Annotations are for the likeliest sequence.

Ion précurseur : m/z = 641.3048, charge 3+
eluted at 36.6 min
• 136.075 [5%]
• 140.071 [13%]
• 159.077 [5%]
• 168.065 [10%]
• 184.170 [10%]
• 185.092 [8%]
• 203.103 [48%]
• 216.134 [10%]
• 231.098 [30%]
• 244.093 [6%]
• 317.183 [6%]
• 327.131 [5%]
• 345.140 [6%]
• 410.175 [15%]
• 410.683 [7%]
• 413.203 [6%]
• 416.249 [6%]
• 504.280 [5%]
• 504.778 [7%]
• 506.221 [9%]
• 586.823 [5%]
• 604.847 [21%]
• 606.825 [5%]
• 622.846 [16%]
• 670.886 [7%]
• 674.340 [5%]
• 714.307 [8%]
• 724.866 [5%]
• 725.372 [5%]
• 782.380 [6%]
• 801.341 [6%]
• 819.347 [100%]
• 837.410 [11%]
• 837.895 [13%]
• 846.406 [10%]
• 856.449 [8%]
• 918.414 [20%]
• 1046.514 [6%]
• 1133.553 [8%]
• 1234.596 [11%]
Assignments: 203.103 a2, 216.134 SK internal, 231.098 b2, 244.093 QD internal, 317.183 TSK internal, 327.131 QDT-H2O internal, 345.140 QDT internal, 410.175 y7++, 413.203 VPTD internal, 416.249 TSKV internal, 506.221 y4, 674.340 y12++, 714.307 PTDRED internal, 724.866 y13++, 725.372 y13++ isotope, 782.380 y14++, 801.341 y7-H2O, 819.347 y7, 837.410 y15-H2O++, 837.895 y15-NH3++, 846.406 y15++, 918.414 y8, 1046.514 y9, 1133.553 y10, 1234.596 y11
Proposed sequence: TEQDTITSKVPTDREDS
Conf.: 0.99
PTMs: none; Formula: C77H128N22O35; Theoretical neutral mass: 1920.8912 Da; Intensity explained: 74%; Cleavages seen: 10 of 16; Precursor neutral mass: 1920.893 Da

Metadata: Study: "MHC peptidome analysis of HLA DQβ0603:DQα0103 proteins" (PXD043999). Taxon: Homo sapiens. HLA-DQ peptides eluted from purified protein, C18 cartridge cleanup (0.1% TFA wash, 50% acetonitrile elution), nanoLC C18 60 min gradient, Q Exactive data-dependent CID MS/MS, label free. Recorded for this sample: material: EBV-transformed B cell line, HLA-DQ peptidome. No protease step here; the peptides were measured undigested. Acquisition: HCD on Q Exactive.